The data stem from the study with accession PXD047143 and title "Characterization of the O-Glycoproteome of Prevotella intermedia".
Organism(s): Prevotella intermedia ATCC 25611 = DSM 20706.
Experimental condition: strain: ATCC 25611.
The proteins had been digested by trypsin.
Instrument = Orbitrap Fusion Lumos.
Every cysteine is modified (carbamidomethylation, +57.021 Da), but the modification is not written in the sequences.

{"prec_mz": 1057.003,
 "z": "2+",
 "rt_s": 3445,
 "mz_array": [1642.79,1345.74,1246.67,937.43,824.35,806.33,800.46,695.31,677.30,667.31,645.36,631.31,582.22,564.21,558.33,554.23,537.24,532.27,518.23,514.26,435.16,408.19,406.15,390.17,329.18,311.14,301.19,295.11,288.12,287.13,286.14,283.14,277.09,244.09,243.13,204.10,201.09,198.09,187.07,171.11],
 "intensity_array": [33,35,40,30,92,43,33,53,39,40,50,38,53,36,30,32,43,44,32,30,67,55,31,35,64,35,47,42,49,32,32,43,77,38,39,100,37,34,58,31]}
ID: SAEM[Oxidation]FLEINMGGTAIGTGLNA
Confidence: fairly confident
Elemental formula: C89H145N23O32S2; Matched intensity: 70%; Bond coverage: 9 of 20; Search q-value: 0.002; Measured neutral mass: 2111.991 Da
Ions assigned: 204.10: y2+, 824.35: b7+, 277.09: int(EM[Oxidation]), 435.16: b4+, 329.18: int(IGTG), 187.07: y2-NH3+, 408.19: int(M[Oxidation]FL), 695.31: b6+, 582.22: b5+, 645.36: y7+, 288.12: b3+, 532.27: y6+, 537.24: int(EM[Oxidation]FL), 806.33: b7-H2O+, 295.11: int(M[Oxidation]F), 677.30: b6-H2O+, 243.13: int(LE), 631.31: b6-CH4SO+, 201.09: int(AE), 564.21: b5-H2O+, 518.23: b5-CH4SO+, 287.13: int(GGTA), 171.11: int(IG), 514.26: y6-H2O+, 937.43: b8+